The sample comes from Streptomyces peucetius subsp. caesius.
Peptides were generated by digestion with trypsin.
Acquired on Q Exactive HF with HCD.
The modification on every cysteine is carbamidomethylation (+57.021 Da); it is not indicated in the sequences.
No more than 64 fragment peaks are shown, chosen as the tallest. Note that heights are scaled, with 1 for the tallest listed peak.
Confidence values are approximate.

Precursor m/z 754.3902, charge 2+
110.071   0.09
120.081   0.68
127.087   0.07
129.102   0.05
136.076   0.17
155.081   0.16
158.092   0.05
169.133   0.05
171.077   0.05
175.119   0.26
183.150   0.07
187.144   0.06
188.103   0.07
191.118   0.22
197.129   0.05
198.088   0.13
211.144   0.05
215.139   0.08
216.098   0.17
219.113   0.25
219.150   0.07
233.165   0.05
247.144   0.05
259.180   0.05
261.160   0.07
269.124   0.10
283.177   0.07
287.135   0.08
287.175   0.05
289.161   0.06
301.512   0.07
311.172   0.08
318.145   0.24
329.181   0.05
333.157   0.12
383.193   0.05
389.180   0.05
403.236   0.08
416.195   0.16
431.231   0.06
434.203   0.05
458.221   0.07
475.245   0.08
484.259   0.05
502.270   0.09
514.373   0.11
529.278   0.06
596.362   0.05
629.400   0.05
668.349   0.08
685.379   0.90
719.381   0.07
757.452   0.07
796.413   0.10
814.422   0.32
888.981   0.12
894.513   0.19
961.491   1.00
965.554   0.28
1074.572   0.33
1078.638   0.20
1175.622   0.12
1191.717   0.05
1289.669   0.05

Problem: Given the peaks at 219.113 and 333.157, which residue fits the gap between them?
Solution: Taking the difference yields 114.044, in agreement with asparagine (N), residue mass 114.043.

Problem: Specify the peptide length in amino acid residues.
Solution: Its length is 12 residues.

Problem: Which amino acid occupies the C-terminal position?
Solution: Arginine, written R.

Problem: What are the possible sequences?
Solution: FANTLFEPIWNR (confident)

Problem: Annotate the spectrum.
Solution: 120.081 -> F immonium; 158.092 -> y1-NH3; 175.119 -> y1; 183.150 -> int(PI-CO); 187.144 -> int(TL-CO); 188.103 -> int(NT-CO); 191.118 -> a2; 197.129 -> int(TL-H2O); 198.088 -> int(NT-H2O); 211.144 -> int(PI); 215.139 -> int(TL); 216.098 -> int(NT); 219.113 -> b2; 233.165 -> int(LF-CO); 261.160 -> int(LF); 269.124 -> int(ANT-H2O); 287.135 -> int(ANT); 289.161 -> y2; 311.172 -> int(NTL-H2O); 329.181 -> int(NTL); 333.157 -> b3; 416.195 -> b4-H2O; 434.203 -> b4; 475.245 -> y3; 529.278 -> b5-H2O; 668.349 -> y5-NH3; 685.379 -> y5; 796.413 -> y6-H2O; 814.422 -> y6; 961.491 -> y7; 1074.572 -> y8; 1175.622 -> y9; 1289.669 -> y10

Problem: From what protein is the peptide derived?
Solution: Glucose-6-phosphate 1-dehydrogenase (zwf, A0ABY6I145), residues 234 to 245.